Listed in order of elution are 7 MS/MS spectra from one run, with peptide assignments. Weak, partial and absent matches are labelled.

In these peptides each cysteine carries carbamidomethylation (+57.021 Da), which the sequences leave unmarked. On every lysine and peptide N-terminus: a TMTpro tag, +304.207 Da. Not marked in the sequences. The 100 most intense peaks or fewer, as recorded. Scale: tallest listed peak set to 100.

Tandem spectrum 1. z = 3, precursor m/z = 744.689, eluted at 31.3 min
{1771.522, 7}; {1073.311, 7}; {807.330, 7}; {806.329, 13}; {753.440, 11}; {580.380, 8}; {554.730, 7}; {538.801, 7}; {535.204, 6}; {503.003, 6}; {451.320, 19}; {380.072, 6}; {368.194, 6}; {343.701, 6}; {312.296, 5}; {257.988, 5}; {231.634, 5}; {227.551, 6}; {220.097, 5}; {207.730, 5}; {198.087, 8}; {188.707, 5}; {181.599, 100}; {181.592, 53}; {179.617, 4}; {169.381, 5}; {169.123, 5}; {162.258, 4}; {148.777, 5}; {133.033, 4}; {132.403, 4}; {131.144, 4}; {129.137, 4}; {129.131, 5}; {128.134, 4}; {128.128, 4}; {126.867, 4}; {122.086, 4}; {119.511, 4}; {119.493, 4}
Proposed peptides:
1. Y[+79.9663]EESQSELESSQK	0.85
Explained intensity: 19%
Order not fixed by the main ion series: Y1-E3, S4-E9, S10-Q12
Fragment ions:
m/z 451.32: y_1
m/z 753.44: y_4
m/z 806.33: b_3
m/z 128.13: reporter ion
m/z 128.13: reporter ion
m/z 129.13: reporter ion
m/z 129.14: reporter ion
m/z 131.14: reporter ion
m/z 807.33: b_3+i

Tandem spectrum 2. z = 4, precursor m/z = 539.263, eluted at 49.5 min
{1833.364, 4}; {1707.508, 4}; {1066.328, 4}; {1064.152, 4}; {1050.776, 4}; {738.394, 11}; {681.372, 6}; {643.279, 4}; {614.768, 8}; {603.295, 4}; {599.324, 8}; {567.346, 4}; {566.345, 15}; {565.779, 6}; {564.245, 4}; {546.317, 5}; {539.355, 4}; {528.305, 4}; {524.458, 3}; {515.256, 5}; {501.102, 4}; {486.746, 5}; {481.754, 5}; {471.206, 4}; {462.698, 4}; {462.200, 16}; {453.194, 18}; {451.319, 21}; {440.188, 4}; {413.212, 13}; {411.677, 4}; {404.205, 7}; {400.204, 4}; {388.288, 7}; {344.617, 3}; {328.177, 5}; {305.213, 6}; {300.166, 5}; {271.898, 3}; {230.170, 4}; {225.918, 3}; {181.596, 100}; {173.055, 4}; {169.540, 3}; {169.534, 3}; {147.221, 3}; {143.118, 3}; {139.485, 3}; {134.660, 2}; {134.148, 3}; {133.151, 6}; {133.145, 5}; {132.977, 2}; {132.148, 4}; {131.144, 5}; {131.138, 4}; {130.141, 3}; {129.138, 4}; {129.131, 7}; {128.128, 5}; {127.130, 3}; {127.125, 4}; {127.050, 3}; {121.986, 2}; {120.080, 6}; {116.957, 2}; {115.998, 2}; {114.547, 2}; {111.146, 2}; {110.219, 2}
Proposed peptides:
1. S[+79.9663]HSGSTFGTGLGDDK	0.50
2. SHS[+79.9663]GSTFGTGLGDDK	0.40
From protein: Nebulette (Nebl, B7ZCI2)
Fragment ions, assuming the first:
m/z 451.32: y_1
m/z 566.35: y_2
m/z 681.37: y_3
m/z 738.39: y_4
m/z 471.21: b_6^2
m/z 328.18: b_4-H3PO4^2
m/z 411.68: b_5-H2O^2
m/z 462.20: b_6-H2O^2
m/z 564.25: b_8-H2O^2
m/z 614.77: b_9-H2O^2
m/z 603.30: b_10-H3PO4^2
m/z 643.28: b_10-H2O^2
m/z 120.08: immonium F
m/z 305.21: cleaved tag
m/z 127.13: reporter ion
m/z 127.13: reporter ion
m/z 128.13: reporter ion
m/z 129.13: reporter ion
m/z 129.14: reporter ion
m/z 130.14: reporter ion
m/z 131.14: reporter ion
m/z 131.14: reporter ion
m/z 132.15: reporter ion
m/z 133.15: reporter ion
m/z 133.15: reporter ion
m/z 134.15: reporter ion
m/z 462.70: b_6-H2O^2+i
m/z 567.35: y_2+i

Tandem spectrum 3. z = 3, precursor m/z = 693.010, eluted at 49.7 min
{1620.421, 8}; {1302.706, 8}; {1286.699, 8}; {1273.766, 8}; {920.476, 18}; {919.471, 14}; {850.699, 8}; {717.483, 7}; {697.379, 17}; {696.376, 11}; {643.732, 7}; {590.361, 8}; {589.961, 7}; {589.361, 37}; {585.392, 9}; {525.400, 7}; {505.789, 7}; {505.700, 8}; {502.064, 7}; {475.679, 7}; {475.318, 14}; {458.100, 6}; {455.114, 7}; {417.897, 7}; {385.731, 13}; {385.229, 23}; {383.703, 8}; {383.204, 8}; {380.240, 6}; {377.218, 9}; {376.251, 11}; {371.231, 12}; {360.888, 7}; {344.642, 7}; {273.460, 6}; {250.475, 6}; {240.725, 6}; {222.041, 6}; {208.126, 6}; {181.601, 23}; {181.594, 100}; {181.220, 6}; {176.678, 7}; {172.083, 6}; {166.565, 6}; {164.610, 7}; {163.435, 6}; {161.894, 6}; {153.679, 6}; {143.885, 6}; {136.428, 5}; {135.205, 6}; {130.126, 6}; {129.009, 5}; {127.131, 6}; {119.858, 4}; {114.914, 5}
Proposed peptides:
1. AVNPTMAAPGS[+79.9663]PSLSHR	0.85
Explained intensity: 20%
From protein: Tensin-1 (Tns1, E9Q0S6)
Order not fixed by the main ion series: P4-S11, P12-R17
Fragment ions:
m/z 696.38: y_6
m/z 376.25: b_1
m/z 475.32: b_2
m/z 589.36: b_3
m/z 383.20: y_7-H3PO4^2
m/z 919.47: y_9-H3PO4
m/z 127.13: reporter ion
m/z 383.70: y_7-H3PO4^2+i
m/z 590.36: b_3+i

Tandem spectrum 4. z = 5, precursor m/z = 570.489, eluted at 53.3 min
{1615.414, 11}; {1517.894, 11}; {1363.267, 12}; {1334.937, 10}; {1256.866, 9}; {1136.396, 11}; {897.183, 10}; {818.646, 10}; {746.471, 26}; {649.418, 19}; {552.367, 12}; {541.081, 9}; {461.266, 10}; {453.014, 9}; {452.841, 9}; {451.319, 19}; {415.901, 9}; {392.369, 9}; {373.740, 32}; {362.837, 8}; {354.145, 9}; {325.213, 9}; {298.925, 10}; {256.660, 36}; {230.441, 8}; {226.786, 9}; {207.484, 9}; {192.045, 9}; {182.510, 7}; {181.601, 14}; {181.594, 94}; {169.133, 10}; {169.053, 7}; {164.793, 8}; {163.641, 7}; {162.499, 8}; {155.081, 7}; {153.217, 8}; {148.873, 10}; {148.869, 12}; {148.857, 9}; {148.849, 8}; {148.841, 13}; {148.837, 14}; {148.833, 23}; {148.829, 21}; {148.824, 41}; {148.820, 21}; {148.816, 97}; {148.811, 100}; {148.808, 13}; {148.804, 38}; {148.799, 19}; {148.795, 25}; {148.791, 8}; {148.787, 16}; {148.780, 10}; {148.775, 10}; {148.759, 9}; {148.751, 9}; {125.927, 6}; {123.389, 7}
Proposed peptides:
1. SS[+79.9663]PPATDPGPVPSSPSQEPPTK	0.50
Fragment ions:
m/z 451.32: y_1
m/z 552.37: y_2
m/z 649.42: y_3
m/z 325.21: y_3^2
m/z 746.47: y_4
m/z 373.74: y_4^2
m/z 461.27: b_2-H3PO4

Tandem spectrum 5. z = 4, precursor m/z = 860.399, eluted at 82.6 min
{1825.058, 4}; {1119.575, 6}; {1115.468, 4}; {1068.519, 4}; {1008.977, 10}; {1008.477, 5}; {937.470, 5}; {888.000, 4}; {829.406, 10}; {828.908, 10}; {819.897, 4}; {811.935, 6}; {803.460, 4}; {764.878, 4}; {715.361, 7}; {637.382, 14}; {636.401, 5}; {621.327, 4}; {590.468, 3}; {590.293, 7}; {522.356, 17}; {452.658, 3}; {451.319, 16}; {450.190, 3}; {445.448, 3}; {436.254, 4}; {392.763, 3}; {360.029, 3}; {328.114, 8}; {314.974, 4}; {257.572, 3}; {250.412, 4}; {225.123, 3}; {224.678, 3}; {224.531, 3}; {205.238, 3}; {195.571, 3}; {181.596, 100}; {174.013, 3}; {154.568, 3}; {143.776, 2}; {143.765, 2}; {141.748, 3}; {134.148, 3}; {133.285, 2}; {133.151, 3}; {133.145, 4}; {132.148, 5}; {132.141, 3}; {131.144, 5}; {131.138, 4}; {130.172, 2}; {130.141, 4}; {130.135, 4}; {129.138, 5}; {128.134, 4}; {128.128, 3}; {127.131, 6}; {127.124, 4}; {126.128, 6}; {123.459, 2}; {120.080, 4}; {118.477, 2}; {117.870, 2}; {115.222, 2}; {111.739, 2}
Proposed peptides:
1. MGQAGSTIS[+79.9663]NSHAQPFDFPDDSQNAK	0.55
2. MGQAGSTISNS[+79.9663]HAQPFDFPDDSQNAK	0.30
From protein: Gap junction alpha-1 protein (Gja1, P23242)
Fragment ions, assuming the first:
m/z 451.32: y_1
m/z 522.36: y_2
m/z 636.40: y_3
m/z 436.25: b_1
m/z 621.33: b_3
m/z 937.47: b_7
m/z 1119.58: b_9-H3PO4
m/z 764.88: b_13-H3PO4^2
m/z 828.91: b_14-H3PO4^2
m/z 1008.48: b_17-H3PO4^2
m/z 328.11: PDD internal
m/z 120.08: immonium F
m/z 126.13: reporter ion
m/z 127.12: reporter ion
m/z 127.13: reporter ion
m/z 128.13: reporter ion
m/z 128.13: reporter ion
m/z 129.14: reporter ion
m/z 130.14: reporter ion
m/z 130.14: reporter ion
m/z 131.14: reporter ion
m/z 131.14: reporter ion
m/z 132.14: reporter ion
m/z 132.15: reporter ion
m/z 133.15: reporter ion
m/z 133.15: reporter ion
m/z 134.15: reporter ion
m/z 829.41: b_14-H3PO4^2+i
m/z 1008.98: b_17-H3PO4^2+i

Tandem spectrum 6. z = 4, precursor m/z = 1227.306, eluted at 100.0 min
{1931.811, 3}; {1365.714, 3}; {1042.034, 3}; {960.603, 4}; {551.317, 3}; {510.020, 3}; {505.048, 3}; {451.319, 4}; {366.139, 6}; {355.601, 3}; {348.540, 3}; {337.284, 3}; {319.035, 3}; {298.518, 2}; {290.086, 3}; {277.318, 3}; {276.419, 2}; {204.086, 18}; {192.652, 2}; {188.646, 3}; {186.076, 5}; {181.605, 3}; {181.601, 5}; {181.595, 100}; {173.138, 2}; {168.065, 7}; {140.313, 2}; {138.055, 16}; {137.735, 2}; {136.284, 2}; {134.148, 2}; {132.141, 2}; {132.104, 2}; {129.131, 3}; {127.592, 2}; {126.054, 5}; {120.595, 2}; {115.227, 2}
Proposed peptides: no peptide assigned

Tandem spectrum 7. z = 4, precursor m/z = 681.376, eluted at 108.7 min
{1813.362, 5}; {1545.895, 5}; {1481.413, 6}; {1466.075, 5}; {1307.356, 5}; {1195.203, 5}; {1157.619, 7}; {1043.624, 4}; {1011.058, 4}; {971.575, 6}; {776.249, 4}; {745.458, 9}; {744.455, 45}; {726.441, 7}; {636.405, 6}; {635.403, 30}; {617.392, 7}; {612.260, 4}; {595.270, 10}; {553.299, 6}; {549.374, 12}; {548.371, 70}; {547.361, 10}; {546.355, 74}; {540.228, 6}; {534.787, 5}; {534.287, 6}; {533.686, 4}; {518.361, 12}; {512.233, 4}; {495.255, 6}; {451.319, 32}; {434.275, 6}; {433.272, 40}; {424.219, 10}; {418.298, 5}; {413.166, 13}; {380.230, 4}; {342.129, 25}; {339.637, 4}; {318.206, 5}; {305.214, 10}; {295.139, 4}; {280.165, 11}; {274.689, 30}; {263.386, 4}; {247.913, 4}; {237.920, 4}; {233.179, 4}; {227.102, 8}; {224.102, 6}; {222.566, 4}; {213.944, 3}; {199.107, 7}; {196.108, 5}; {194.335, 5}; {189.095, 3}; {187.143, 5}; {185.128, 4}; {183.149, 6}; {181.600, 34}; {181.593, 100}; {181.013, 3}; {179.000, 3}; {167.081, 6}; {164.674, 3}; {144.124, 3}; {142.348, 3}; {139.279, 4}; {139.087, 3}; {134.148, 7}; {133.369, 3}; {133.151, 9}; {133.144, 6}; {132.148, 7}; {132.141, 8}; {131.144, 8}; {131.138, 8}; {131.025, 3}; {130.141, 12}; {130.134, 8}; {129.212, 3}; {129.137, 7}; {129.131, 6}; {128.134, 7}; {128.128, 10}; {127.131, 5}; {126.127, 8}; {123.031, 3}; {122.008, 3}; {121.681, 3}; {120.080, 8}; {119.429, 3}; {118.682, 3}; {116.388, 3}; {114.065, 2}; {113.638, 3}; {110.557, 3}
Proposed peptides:
1. QIPTPEDAVTILAGS[+79.9663]PLSPK	0.85
Explained intensity: 61%
From protein: Nascent polypeptide-associated complex subunit alpha, muscle-specific form (Naca, P70670)
Order not fixed by the main ion series: P3-T4, P5-L17
Fragment ions:
m/z 451.32: y_1
m/z 548.37: y_2
m/z 274.69: y_2^2
m/z 635.40: y_3
m/z 318.21: y_3^2
m/z 433.27: b_1
m/z 546.36: b_2
m/z 744.46: b_4
m/z 617.39: y_3-H2O
m/z 971.58: y_7-H3PO4
m/z 726.44: b_4-H2O
m/z 518.36: a_2
m/z 185.13: LA internal
m/z 199.11: PT internal
m/z 227.10: PE internal
m/z 342.13: PED internal
m/z 413.17: PEDA internal
m/z 512.23: PEDAV internal
m/z 540.23: PTPED internal
m/z 305.21: cleaved tag
m/z 126.13: reporter ion
m/z 127.13: reporter ion
m/z 128.13: reporter ion
m/z 128.13: reporter ion
m/z 129.13: reporter ion
m/z 129.14: reporter ion
m/z 130.13: reporter ion
m/z 130.14: reporter ion
m/z 131.14: reporter ion
m/z 131.14: reporter ion
m/z 132.14: reporter ion
m/z 132.15: reporter ion
m/z 133.14: reporter ion
m/z 133.15: reporter ion
m/z 134.15: reporter ion
m/z 434.28: b_1+i
m/z 547.36: b_2+i
m/z 549.37: y_2+i
m/z 636.41: y_3+i
m/z 745.46: b_4+i

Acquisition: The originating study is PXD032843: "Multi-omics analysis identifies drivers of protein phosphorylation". Sample from Mus musculus. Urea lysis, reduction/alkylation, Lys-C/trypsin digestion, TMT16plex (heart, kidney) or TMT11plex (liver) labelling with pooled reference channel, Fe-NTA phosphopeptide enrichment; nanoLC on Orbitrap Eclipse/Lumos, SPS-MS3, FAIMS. Recorded for this sample: strain: Collaborative Cross strains (mixed in multiplex); material: heart; treatment: fasted 6 hours; extract: Fe-NTA phosphopeptide enrichment; multiplexed samples: male and female mice of 58 Collaborative Cross strains plus pooled reference. enzyme=trypsin. The spectra were recorded with HCD fragmentation.